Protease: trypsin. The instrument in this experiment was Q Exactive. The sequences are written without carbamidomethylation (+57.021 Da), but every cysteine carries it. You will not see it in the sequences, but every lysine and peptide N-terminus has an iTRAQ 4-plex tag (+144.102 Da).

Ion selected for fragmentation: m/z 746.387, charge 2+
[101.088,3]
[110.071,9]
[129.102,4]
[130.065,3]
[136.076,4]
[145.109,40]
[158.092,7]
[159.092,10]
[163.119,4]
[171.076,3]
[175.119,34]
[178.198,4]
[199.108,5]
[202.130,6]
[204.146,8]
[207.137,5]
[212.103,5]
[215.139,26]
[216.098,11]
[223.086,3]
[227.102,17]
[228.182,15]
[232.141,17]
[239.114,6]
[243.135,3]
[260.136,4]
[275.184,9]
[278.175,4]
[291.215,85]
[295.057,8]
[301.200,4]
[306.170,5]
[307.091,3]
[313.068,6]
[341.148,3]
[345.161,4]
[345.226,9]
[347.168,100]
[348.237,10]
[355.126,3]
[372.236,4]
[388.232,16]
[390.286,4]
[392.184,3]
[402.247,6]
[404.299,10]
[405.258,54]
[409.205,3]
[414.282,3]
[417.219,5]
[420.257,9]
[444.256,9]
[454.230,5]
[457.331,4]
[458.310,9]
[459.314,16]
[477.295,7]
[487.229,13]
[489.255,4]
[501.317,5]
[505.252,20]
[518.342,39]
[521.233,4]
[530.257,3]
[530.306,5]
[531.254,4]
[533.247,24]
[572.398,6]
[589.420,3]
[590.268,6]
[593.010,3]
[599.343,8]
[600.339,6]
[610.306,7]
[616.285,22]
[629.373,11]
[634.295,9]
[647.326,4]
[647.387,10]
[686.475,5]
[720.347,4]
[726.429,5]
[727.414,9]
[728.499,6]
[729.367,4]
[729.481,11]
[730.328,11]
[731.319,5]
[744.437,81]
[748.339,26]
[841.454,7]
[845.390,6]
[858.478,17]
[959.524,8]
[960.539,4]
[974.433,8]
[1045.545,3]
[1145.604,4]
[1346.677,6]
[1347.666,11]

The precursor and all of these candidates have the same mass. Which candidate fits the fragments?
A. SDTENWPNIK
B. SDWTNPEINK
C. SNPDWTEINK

Selected: B, SDWTNPEINK. Looking at matched b and y ions, we get 7 for A, 15 for B and 7 for C.

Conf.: almost certain, 99%
Peaks accounted for: 347.168 b2, 291.215 y1, 744.437 y5, 405.258 y2, 145.109 intact tag, 518.342 y3, 215.139 EI-CO internal, 748.339 b5, 533.247 b3, 616.285 b4-H2O, 505.252 a3, 227.102 PE internal, 232.141 b1, 858.478 y6, 388.232 y2-NH3, 629.373 y4-H2O, 730.328 b5-H2O, 216.098 TN internal, 647.387 y4, 159.092 immonium W, 727.414 y5-NH3, 634.295 b4, 959.524 y7, 974.433 b7, 204.146 a1, 841.454 y6-NH3, 845.390 b6, 726.429 y5-H2O, 199.108 PE-CO internal, 212.103 NP internal, 501.317 y3-NH3, 454.230 NPEI internal, 1145.604 y8, 720.347 a5, 243.135 EI internal, 341.148 NPE internal